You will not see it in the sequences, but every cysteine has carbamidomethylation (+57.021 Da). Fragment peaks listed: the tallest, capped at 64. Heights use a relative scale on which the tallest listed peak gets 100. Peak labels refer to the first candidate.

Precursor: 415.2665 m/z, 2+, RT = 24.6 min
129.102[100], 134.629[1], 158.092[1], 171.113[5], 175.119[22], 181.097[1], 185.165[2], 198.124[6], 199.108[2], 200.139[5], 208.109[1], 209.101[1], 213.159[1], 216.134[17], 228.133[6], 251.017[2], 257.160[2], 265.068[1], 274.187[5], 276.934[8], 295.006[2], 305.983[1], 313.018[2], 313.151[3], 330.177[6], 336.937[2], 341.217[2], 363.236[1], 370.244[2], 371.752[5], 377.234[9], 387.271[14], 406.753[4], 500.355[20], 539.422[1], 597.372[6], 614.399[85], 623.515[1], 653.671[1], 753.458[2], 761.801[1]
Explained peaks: y1 at 175.12, y2 at 274.19, y3 at 387.27, y4 at 500.36, y5 at 614.40, y6^2+ at 371.75, b2 at 216.13, b3 at 330.18, y1-NH3 at 158.09, y2-NH3 at 257.16, y3-NH3 at 370.24, y5-NH3 at 597.37, y6-NH3^2+ at 363.24, b2-H2O at 198.12, b2-NH3 at 199.11, b3-NH3 at 313.15, precursor-NH3^2+ at 406.75, int LV-CO at 185.17, int NI-CO at 200.14, int LV at 213.16, int NI at 228.13, int NIL at 341.22
Leading candidate: SKNILVR
Confidence: confident, 99%
Modifications: none
Precursor mass error: +0.4 ppm
Backbone bonds with an ion: 6 of 6
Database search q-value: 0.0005
Species: Homo sapiens
Residues whose order the peaks leave open: none

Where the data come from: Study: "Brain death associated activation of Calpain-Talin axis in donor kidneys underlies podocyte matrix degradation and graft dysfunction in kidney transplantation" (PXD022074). Organism(s): Homo sapiens. Sample details: run type: fraction series; material: kidney cortex biopsy, pooled; fraction: gel slice 24. Enzymatic digestion was performed using trypsin. Instrument of acquisition: Q Exactive HF.